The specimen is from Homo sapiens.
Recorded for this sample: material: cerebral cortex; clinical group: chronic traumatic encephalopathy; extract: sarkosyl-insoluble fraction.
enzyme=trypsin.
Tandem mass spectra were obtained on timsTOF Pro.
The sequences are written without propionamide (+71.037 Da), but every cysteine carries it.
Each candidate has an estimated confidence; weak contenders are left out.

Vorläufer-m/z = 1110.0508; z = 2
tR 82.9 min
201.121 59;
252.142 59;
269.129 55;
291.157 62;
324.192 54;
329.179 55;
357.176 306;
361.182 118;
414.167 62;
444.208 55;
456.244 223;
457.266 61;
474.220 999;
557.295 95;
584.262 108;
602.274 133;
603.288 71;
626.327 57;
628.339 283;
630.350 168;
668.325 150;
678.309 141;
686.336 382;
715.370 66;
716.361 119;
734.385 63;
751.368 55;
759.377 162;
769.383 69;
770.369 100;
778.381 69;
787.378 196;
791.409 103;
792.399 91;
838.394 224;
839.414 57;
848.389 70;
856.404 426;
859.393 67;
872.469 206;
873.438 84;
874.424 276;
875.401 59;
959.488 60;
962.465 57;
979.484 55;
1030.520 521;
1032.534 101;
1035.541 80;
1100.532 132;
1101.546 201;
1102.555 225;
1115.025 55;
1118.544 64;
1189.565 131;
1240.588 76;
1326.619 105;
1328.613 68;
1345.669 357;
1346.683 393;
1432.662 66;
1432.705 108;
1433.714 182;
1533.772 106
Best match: NEIVTETSPFAPAFLQPDDK
Estimated probability: 0.99
Mods: none | Share of listed intensity explained: 65% | Cleavages seen: 11 of 19 | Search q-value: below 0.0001 | Taxon: Homo sapiens | Measured neutral mass: 2218.087 Da | Residues whose order the peaks leave open: N1-I3, P9-F10, P12-F14, P17-K20
Explained peaks: 474.220 y4 | 602.274 y5 | 715.370 y6 | 1030.520 y9 | 1101.546 y10 | 1345.669 y12 | 1432.705 y13 | 1533.772 y14 | 357.176 b3 | 456.244 b4 | 557.295 b5 | 686.336 b6 | 787.378 b7 | 874.424 b8 | 1118.544 b10 | 1189.565 b11 | 584.262 y5-H2O | 873.438 y16-H2O^2 | 979.484 y18-H2O^2 | 668.325 b6-H2O | 769.383 b7-H2O | 770.369 b7-NH3 | 856.404 b8-H2O | 1100.532 b10-H2O | 329.179 a3 | 1102.555 y10+i | 1346.683 y12+i | 1433.714 y13+i
Likely interfering peptide: DLYANTVLSGGSTM(ox)YPGIADR (2+), giving 361.182 y3 | 628.339 y6 | 678.309 b6 | 791.409 y7